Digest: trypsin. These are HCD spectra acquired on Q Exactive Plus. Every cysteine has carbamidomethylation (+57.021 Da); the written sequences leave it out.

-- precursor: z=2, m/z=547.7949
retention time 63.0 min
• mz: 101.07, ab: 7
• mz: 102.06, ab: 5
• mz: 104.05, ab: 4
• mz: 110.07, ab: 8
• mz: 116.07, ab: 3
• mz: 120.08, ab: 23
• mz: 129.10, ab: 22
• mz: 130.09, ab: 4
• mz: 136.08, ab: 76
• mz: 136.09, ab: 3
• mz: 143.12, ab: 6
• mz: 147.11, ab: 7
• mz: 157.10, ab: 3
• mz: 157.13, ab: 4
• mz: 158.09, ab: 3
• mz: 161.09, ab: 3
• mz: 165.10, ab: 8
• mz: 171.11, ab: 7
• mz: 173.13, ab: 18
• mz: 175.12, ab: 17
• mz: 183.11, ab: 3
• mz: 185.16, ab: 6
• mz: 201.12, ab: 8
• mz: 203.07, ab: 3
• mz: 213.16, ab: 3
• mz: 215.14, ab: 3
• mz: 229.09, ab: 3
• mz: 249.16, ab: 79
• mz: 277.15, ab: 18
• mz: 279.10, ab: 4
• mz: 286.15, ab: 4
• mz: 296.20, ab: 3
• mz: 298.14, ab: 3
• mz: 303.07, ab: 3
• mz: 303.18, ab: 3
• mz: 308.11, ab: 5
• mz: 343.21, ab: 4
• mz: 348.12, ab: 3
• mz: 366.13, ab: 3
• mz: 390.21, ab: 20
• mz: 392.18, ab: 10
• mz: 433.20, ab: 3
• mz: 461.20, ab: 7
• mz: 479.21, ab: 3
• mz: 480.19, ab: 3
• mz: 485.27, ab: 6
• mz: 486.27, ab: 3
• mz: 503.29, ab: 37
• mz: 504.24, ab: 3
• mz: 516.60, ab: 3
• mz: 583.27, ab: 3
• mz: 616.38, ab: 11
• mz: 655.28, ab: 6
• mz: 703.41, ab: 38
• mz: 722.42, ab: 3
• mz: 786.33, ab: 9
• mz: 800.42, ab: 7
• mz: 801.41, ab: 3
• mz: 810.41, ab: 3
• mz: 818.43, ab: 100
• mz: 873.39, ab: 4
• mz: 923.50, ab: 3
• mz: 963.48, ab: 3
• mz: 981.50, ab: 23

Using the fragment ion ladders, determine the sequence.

Precursor (2+) at m/z 547.7949: neutral mass 1093.575 Da.

For the y series, read from the C-terminus and start from water plus a proton (19.018):
y1 175.12: +156.10 = R
y2 303.18: +128.06 = Q
y3 390.21: +87.03 = S
y4 503.29: +113.08 = L/I
y5 616.38: +113.09 = L/I
y6 703.41: +87.03 = S
y7 818.43: +115.02 = D
y8 981.50: +163.07 = Y
Subtracting the last y ion from MH+: 113.08 = L/I

The b series goes from the N-terminus, and its starting value is a proton (1.007):
b2 277.15: +276.14 = possibly L/I + Y
b3 392.18: +115.03 = D
b4 479.21: +87.03 = S

The matching peptide is LYDSILSQR; 1093.577 Da is its calculated mass. The mass differences alone cannot distinguish L from I.

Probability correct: 99%
Fragment annotation: 818.43 y7, 249.16 a2, 136.08 imm(Y), 703.41 y6, 503.29 y4, 981.50 y8, 390.21 y3, 173.13 internal SI-CO, 277.15 b2, 175.12 y1, 616.38 y5, 392.18 b3, 201.12 internal SI, 800.42 y7-H2O, 461.20 b4-H2O, 101.07 imm(Q), 279.10 internal YD, 286.15 y2-NH3, 158.09 y1-NH3, 366.13 internal YDS, 203.07 internal DS, 348.12 internal YDS-H2O, 183.11 internal SI-H2O, 963.48 y8-H2O, 303.18 y2, 801.41 y7-NH3, 486.27 y4-NH3, 479.21 b4